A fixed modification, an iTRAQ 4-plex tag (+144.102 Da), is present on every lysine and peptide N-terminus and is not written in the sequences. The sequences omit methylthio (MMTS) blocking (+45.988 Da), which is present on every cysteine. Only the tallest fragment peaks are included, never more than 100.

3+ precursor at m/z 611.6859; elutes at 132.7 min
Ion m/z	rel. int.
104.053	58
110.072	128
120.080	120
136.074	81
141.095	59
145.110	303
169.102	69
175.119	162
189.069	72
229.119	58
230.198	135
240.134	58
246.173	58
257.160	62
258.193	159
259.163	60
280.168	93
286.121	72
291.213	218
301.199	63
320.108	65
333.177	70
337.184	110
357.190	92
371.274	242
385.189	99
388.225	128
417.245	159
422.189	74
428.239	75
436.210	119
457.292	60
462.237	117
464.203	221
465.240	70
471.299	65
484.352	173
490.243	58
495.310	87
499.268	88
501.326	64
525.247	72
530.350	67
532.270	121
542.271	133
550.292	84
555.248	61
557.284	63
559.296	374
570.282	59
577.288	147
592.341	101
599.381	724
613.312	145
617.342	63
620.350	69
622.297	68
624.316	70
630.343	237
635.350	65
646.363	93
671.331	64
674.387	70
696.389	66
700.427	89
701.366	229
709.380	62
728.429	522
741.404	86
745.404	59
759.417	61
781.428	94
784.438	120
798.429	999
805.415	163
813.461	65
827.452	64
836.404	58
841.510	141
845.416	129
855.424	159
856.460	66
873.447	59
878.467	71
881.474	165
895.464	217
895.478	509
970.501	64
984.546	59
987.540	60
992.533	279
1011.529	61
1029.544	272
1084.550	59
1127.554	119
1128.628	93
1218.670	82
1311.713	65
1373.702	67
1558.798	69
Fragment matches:
104.053: M immonium
145.110: whole tag
175.119: y1
189.069: internal GM
229.119: internal LD
230.198: a1
240.134: internal PAA
257.160: y2-NH3
258.193: b1
286.121: internal PGM
337.184: internal PPAA
371.274: b2
385.189: internal PGMV
484.352: b3
525.247: internal PAAPGM
542.271: y5-NH3
559.296: y5
599.381: b4
613.312: y6-NH3
630.343: y6
701.366: y7
728.429: b5
798.429: y8
841.510: b6
878.467: y9-NH3
895.478: y9
992.533: y10
Candidates:
#1 ILLDEIPPPAAPGMVR 0.99
Modifications: only the fixed ones
Molecular formula: C81[13C]3H141N20[15N]O22S
Cleavages seen: 12 of 15
From protein: Molecular chaperone (DN052_12760, A0A2W1KM33)
Residues: 119-134
Species: Acidithiobacillus ferrooxidans
Precursor neutral mass: 1832.036 Da

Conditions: The sample originates from Acidithiobacillus ferrooxidans ATCC 53993. Protease: trypsin. MS used: TripleTOF 5600.